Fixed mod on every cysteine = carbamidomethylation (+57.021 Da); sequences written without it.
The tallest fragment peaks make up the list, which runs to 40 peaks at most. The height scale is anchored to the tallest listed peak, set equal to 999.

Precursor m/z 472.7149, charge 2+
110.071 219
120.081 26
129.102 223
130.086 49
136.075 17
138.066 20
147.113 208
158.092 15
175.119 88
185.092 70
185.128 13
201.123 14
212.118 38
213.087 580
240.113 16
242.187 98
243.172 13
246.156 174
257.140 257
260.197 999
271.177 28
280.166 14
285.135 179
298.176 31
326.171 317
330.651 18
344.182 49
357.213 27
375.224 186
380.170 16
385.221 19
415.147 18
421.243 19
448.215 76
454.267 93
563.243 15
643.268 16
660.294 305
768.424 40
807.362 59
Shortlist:
1. HFPDSDAR, probability 99%
Modifications: none
Molecular formula: C40H57N13O14
Species: Dehalobacter restrictus
Residues whose order the peaks leave open: S5-D6
Ion assignments:
110.071 219 imm H
120.081 26 imm F
129.102 223 n/a
130.086 49 n/a
136.075 17 n/a
138.066 20 n/a
147.113 208 n/a
158.092 15 y1-NH3
175.119 88 y1
185.092 70 n/a
185.128 13 n/a
201.123 14 n/a
212.118 38 n/a
213.087 580 n/a
240.113 16 n/a
242.187 98 n/a
243.172 13 n/a
246.156 174 y2
257.140 257 a2
260.197 999 n/a
271.177 28 n/a
280.166 14 n/a
285.135 179 b2
298.176 31 n/a
326.171 317 n/a
330.651 18 y6++
344.182 49 n/a
357.213 27 n/a
375.224 186 n/a
380.170 16 n/a
385.221 19 n/a
415.147 18 internal-PDSD
421.243 19 n/a
448.215 76 y4
454.267 93 n/a
563.243 15 y5
643.268 16 y6-NH3
660.294 305 y6
768.424 40 n/a
807.362 59 y7

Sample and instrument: This sample is of Dehalobacter restrictus origin. Proteins were subjected to digestion with trypsin. Spectra were acquired by HCD fragmentation; the instrument was Orbitrap Exploris 480.